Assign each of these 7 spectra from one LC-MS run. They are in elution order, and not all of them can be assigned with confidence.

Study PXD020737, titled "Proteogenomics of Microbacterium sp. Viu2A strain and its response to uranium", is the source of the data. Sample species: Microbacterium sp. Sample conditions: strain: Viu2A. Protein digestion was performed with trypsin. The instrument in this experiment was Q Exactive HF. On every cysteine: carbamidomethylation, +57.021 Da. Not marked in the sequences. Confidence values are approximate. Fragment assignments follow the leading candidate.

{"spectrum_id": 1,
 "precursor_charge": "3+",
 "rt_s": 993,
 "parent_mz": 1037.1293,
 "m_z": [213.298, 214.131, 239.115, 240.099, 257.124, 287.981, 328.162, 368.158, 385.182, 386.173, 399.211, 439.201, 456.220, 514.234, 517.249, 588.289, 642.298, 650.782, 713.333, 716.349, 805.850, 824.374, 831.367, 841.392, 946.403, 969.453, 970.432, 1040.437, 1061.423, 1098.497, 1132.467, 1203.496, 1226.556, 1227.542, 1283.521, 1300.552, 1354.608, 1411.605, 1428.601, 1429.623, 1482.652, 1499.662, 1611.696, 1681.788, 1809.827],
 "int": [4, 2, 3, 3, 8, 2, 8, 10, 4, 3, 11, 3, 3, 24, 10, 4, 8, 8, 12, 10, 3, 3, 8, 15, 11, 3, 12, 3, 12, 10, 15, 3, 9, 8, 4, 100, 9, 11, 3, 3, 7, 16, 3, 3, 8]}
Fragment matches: nothing assigned
Candidate peptides: none found

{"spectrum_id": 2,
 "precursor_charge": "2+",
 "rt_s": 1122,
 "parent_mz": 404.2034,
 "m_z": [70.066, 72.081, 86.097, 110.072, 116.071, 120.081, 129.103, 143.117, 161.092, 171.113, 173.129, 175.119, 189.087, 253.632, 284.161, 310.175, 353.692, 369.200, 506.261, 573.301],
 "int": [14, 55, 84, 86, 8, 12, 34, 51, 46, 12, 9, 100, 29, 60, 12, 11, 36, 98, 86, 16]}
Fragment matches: nothing assigned
Candidate peptides: not identified

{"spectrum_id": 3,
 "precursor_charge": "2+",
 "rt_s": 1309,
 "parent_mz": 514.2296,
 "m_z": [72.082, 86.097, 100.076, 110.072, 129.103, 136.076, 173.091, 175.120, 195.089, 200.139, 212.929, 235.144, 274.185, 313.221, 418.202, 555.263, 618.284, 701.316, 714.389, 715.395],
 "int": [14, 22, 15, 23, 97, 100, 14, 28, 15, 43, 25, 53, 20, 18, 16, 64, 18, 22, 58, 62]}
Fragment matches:
* 175.120 = y1 +R
* 618.284 = y5
* 701.316 = y6-CH4SO
* 235.144 = a2
* 72.082 = imm. V
* 136.076 = imm. Y
Candidate peptides:
1. YVM[Oxidation]NDVDR	about even, 50%

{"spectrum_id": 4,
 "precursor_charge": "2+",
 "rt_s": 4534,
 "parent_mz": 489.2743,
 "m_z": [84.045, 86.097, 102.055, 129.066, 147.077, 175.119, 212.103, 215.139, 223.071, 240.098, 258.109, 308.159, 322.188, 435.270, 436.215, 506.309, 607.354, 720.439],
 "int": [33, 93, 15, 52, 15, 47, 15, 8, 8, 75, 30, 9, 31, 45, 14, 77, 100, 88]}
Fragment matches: nothing assigned
Candidate peptides: unassigned

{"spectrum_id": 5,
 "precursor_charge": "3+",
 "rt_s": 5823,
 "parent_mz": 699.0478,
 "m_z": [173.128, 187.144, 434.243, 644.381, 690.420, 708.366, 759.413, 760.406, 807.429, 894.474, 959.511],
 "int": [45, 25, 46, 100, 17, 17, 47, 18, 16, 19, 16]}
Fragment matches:
* 434.243 = y4
* 644.381 = y6 +PI
* 759.413 = y7 +D
* 959.511 = y9 +TV
* 708.366 = b6
* 807.429 = b7 +V
* 894.474 = b8 +S
* 187.144 = a2
Candidate peptides:
1. TLEHLNVSLETVDPIMGVK	highly likely, 90%
Modifications: none
Molecular formula: C92H155N23O30S
Precursor mass error: +8.8 ppm
Share of listed intensity explained: 78%
Residues whose order the peaks leave open: T1-N6, L9-E10, T11-V12, P14-I15, M16-K19

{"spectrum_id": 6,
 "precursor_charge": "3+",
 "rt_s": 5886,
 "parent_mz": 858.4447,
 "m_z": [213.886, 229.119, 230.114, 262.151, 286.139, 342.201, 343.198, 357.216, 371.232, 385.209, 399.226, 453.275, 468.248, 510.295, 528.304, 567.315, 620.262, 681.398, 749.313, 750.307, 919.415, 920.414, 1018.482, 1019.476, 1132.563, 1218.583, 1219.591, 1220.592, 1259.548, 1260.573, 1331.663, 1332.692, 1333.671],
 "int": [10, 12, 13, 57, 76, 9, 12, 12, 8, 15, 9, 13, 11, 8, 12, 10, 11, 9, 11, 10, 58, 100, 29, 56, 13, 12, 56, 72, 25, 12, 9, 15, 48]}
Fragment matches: nothing assigned
Candidate peptides: no confident match
Seems to contain ions of: VGEVLSLVGLEGEGDSR, charge 2, m/z 858.44; its peaks: y2 262.151, b3 286.139, b4 385.209, y6 620.262, y9 919.415, y10 1018.482

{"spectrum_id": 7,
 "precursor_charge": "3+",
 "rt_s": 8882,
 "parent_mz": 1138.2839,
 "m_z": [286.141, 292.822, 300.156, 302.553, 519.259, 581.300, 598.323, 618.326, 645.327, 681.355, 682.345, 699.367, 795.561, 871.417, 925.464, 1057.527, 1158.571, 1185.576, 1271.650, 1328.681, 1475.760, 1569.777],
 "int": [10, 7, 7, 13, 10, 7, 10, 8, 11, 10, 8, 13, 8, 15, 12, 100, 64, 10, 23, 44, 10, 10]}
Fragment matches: nothing assigned
Candidate peptides: no confident match